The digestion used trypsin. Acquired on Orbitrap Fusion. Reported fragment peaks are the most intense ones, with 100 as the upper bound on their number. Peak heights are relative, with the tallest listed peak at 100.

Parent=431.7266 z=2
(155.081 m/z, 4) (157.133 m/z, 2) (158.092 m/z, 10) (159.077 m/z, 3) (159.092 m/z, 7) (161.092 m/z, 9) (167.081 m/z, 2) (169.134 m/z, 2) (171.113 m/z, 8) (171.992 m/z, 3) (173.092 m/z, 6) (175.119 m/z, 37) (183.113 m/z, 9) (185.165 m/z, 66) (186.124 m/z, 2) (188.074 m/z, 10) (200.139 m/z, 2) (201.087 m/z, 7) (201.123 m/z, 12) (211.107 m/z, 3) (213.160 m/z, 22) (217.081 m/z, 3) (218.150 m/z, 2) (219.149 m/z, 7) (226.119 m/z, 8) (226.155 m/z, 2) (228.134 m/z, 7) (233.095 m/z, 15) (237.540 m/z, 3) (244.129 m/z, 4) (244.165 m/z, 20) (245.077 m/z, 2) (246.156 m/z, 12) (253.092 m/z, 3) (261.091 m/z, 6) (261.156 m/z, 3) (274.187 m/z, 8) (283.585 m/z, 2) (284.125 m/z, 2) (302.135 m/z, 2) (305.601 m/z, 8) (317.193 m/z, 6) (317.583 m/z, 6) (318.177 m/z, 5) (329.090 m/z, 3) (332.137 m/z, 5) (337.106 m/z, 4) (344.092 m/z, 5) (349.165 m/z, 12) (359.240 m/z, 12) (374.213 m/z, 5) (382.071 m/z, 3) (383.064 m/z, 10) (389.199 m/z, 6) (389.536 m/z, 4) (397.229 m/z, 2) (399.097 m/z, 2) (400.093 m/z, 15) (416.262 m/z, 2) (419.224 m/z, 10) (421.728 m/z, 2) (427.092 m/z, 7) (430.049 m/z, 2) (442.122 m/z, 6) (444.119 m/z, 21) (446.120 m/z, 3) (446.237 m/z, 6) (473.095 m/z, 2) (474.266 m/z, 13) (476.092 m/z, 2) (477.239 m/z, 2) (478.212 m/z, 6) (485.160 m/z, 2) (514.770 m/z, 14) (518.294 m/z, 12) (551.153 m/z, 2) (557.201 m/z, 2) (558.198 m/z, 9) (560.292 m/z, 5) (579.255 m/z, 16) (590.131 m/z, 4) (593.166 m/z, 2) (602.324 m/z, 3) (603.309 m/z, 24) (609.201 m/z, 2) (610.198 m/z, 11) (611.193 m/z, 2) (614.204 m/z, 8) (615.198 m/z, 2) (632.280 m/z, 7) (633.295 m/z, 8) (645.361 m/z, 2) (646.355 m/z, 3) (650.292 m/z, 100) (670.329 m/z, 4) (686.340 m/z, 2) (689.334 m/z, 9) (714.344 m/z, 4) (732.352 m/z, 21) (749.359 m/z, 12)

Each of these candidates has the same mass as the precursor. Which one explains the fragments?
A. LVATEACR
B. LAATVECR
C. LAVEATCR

A - LVATEACR.

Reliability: almost certain, 99%
Ion assignments: y6 at 650.292; a2 at 185.165; y1 at 175.119; b2 at 213.160; y5 at 579.255; y3 at 349.165; y7 at 749.359; y1-NH3 at 158.092; y6-H2O at 632.280; y4 at 478.212; y3-NH3 at 332.137; b7-H2O at 670.329; internal ATE at 302.135; internal ATE-H2O at 284.125